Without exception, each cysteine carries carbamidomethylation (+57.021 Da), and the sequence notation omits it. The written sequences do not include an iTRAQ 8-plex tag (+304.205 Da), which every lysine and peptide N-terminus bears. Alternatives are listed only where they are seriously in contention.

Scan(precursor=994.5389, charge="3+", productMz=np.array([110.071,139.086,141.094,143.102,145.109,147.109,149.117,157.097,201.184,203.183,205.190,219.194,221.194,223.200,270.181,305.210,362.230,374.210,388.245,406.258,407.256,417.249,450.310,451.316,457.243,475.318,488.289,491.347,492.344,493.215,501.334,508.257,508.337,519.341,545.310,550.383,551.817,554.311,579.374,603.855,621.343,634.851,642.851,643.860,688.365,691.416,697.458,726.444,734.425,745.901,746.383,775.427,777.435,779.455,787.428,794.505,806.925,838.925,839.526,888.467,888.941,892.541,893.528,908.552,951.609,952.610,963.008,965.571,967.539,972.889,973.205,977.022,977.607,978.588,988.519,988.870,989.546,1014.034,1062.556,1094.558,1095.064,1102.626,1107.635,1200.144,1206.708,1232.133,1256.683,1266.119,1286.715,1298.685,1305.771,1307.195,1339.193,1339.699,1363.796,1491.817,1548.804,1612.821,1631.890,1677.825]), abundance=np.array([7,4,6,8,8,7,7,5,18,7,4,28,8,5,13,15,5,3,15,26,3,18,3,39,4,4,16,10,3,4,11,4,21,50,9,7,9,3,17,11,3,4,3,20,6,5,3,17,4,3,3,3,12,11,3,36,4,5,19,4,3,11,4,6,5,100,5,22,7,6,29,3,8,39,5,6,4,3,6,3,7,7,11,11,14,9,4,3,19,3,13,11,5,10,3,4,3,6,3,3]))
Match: TLPYLTNVVGEGM(ox)PSHGNPFVK
Certainty: firm
Mods: oxidation on M13 | Chemical formula: C121[13C]14H213N33[15N]2O38S | Monoisotopic mass: 2980.5942 Da | Error: +0.2 ppm | Share of listed intensity explained: 43% | Backbone bonds with an ion: 16 of 21 | Source protein: Chaperone DnaJ C-terminal domain-containing protein (PTTT1_LOCUS18013, A0A8J9X2M7) | Stretches of unproven order: P3-Y4, T6-N7, G10-E11, G12-M13, P14-S15
Assigned peaks: 451.316: y(1), 550.383: y(2), 697.458: y(3), 794.505: y(4), 908.552: y(5), 965.571: y(6), 1102.626: y(7), 551.817: y(7)(2+), 1286.715: y(9), 643.860: y(9)(2+), 745.901: y(11)(2+), 838.925: y(13)(2+), 888.467: y(14)(2+), 1232.133: y(20)(2+), 406.258: b(1), 519.341: b(2), 779.455: b(4), 892.541: b(5), 1107.635: b(7), 1206.708: b(8), 1305.771: b(9), 1491.817: b(11), 1094.558: b(18)(2+), 634.851: y(9)-18(2+), 806.925: y(13)-64(2+), 501.334: b(2)-18, 1631.890: b(13)-64, 491.347: a(2), 973.205: parent-64(3+), 988.519: parent-18(3+), 988.870: parent-17(3+), 493.215: internal-PSHGN, 688.365: internal-PYLTNV, 110.071: H immonium, 305.210: intact tag, 1095.064: b(18)(2+) isotope

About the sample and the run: The sample was obtained from Phaeodactylum tricornutum. Digestion: trypsin. Mass spectrometer used: LTQ Orbitrap Velos.